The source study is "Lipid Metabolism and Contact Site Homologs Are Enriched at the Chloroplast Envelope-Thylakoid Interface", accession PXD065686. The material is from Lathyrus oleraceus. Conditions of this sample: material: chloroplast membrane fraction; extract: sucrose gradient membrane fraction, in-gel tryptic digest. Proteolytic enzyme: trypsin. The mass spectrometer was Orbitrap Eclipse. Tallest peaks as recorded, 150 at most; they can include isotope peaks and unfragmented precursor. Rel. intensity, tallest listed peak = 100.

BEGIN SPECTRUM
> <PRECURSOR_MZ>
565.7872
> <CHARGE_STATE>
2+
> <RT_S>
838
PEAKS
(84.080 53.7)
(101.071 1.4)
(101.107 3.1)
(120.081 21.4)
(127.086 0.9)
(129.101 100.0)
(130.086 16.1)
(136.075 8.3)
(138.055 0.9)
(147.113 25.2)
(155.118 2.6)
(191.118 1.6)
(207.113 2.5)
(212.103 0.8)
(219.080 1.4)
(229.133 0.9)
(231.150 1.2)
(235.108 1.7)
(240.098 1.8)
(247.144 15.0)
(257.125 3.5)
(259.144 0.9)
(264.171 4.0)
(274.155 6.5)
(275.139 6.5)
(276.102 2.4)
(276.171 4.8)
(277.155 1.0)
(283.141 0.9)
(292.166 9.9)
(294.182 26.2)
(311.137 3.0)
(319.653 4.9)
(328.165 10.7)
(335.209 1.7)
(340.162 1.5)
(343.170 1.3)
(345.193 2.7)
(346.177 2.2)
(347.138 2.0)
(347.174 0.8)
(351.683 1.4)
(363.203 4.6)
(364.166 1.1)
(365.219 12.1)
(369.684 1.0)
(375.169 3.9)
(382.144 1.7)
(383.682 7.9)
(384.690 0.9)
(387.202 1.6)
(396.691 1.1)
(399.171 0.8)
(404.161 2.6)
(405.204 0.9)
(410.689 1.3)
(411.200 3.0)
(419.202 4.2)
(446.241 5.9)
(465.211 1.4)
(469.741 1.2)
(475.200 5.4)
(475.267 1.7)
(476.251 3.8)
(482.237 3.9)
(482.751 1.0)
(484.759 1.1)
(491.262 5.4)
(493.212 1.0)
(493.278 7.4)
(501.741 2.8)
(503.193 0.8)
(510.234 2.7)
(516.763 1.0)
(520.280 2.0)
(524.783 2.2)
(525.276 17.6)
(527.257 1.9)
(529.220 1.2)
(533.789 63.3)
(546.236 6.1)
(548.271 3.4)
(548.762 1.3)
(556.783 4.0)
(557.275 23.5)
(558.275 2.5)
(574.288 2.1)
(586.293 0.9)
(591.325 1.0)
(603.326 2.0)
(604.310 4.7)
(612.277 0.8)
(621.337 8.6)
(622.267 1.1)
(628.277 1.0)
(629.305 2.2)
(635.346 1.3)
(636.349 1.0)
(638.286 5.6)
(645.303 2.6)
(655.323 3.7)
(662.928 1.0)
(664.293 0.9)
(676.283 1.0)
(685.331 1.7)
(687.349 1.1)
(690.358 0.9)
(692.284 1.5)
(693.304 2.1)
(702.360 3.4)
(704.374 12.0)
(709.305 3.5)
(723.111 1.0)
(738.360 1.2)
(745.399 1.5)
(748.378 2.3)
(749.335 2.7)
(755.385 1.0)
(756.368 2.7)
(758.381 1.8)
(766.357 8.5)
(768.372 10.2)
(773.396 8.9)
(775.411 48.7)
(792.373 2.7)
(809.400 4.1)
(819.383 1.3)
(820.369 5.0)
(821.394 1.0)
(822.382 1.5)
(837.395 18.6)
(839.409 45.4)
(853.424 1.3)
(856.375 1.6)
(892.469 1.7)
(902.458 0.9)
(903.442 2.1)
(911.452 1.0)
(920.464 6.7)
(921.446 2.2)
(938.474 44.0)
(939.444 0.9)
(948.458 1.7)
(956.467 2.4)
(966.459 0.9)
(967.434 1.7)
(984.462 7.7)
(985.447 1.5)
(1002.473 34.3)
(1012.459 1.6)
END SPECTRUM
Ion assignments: 147.113 (y1); 294.182 (y2); 365.219 (y3); 493.278 (y4); 247.144 (y4^2); 621.337 (y5); 768.372 (y6); 839.409 (y7); 1002.473 (y8); 501.741 (y8^2); 292.166 (b2); 363.203 (b3); 510.234 (b4); 319.653 (b5^2); 766.357 (b6); 383.682 (b6^2); 837.395 (b7); 419.202 (b7^2); 984.462 (b8); 129.101 (y1-H2O); 130.086 (y1-NH3); 276.171 (y2-H2O); 277.155 (y2-NH3); 475.267 (y4-H2O); 476.251 (y4-NH3); 604.310 (y5-NH3); 704.374 (y6-CH4SO); 775.411 (y7-CH4SO); 822.382 (y7-NH3); 938.474 (y8-CH4SO); 985.447 (y8-NH3); 469.741 (y8-CH4SO^2); 274.155 (b2-H2O); 275.139 (b2-NH3); 345.193 (b3-H2O); 346.177 (b3-NH3); 446.241 (b4-CH4SO); 493.212 (b4-NH3); 311.137 (b5-NH3^2); 702.360 (b6-CH4SO); 749.335 (b6-NH3); 375.169 (b6-NH3^2); 773.396 (b7-CH4SO); 819.383 (b7-H2O); 820.369 (b7-NH3); 410.689 (b7-NH3^2); 920.464 (b8-CH4SO); 966.459 (b8-H2O); 967.434 (b8-NH3); 101.107 (a1); 264.171 (a2); 335.209 (a3); 738.360 (a6); 809.400 (a7); 956.467 (a8); 533.789 (precursor-CH4SO^2); 556.783 (precursor-H2O^2); 557.275 (precursor-NH3^2); 207.113 (YA-CO internal); 219.080 (AM[Oxidation] internal); 235.108 (YA internal); 257.125 (QQ internal); 276.102 (M[Oxidation]Q internal); 347.138 (AM[Oxidation]Q internal); 347.174 (QAF internal); 382.144 (YAM[Oxidation] internal); 404.161 (M[Oxidation]QQ internal); 475.200 (AM[Oxidation]QQ internal); 84.080 (immonium K-NH3); 101.071 (immonium Q); 120.081 (immonium F); 136.075 (immonium Y)
Matches: {"KYAM[Oxidation]QQAFK": "high"}
Molecular formula: C51H79N13O14S; Error: +0.7 ppm; Backbone bonds with an ion: 8 of 8; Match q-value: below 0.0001; Neutral mass: 1129.560 Da